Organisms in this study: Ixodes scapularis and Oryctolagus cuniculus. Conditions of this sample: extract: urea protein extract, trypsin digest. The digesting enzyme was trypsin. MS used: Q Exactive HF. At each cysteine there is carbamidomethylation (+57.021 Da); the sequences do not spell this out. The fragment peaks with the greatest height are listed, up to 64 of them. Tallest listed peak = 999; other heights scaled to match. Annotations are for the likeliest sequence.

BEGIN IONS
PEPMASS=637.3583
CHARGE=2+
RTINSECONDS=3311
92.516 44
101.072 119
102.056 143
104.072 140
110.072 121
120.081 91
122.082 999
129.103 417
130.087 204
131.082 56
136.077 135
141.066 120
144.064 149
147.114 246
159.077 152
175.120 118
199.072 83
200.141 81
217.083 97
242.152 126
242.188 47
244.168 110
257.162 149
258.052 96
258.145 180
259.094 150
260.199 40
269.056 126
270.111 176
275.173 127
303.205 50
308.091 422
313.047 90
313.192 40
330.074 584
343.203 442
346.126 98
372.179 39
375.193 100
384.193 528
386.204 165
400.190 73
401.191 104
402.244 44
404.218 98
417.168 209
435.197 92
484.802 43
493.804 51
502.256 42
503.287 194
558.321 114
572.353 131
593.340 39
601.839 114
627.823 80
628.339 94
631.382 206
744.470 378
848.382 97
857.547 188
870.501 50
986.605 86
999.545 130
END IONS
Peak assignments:
  147.114 y1
  275.173 y2
  404.218 y3
  503.287 y4
  631.382 y5
  744.470 y6
  857.547 y7
  986.605 y8
  493.804 y8^2+
  558.321 y9^2+
  601.839 y10^2+
  159.077 b2
  417.168 b4
  870.501 b8
  999.545 b9
  129.103 y1-18
  130.087 y1-17
  257.162 y2-18
  258.145 y2-17
  386.204 y3-18
  484.802 y8-18^2+
  141.066 b2-18
  270.111 b3-18
  131.082 a2
  346.126 int SEE
  372.179 int EEI
  101.072 imm. Q
  102.056 imm. E
ID: ASEEILKVEQK
ID confidence: almost certain, 99%
Elemental formula: C55H96N14O20
Precursor error: +7.5 ppm
Explained intensity: 42%
Bond coverage: 10 of 10
Order taken from the database: none